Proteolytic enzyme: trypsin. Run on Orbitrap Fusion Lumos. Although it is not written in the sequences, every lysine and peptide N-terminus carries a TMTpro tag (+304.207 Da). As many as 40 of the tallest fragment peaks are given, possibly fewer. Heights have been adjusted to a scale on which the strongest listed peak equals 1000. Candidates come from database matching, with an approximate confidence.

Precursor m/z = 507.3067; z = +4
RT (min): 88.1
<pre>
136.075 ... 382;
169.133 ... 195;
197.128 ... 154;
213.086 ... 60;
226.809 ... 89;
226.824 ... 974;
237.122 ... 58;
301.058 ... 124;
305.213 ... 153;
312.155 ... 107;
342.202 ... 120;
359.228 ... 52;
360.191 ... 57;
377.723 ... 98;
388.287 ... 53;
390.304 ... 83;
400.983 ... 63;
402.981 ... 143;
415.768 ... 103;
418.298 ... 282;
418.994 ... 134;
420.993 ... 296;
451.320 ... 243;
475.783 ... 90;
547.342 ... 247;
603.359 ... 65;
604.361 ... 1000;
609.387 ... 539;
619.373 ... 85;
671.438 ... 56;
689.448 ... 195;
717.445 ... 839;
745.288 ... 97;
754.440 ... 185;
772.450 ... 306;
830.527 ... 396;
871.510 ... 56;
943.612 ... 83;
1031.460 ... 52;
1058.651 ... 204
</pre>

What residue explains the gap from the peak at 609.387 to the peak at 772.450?
Gap of 163.063 observed, consistent with residue mass 163.063 for tyrosine (Y).

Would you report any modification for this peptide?
No modification to report.

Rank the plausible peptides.
LEGILLDPVYTGK
Match probability: 0.99

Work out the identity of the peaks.
136.075 (immonium Y), 169.133 (PV-CO internal), 197.128 (PV internal), 213.086 (DP internal), 305.213 (cleaved tag), 312.155 (DPV internal), 342.202 (LLD internal), 360.191 (PVY internal), 377.723 (y4-H2O++), 390.304 (a1+), 402.981 (y12++++), 418.298 (b1+), 451.320 (y1+), 475.783 (y6-H2O++), 547.342 (b2+), 604.361 (b3+), 609.387 (y3+), 689.448 (a4+), 717.445 (b4+), 754.440 (y4-H2O+), 772.450 (y4+), 830.527 (b5+), 871.510 (y5+), 943.612 (b6+)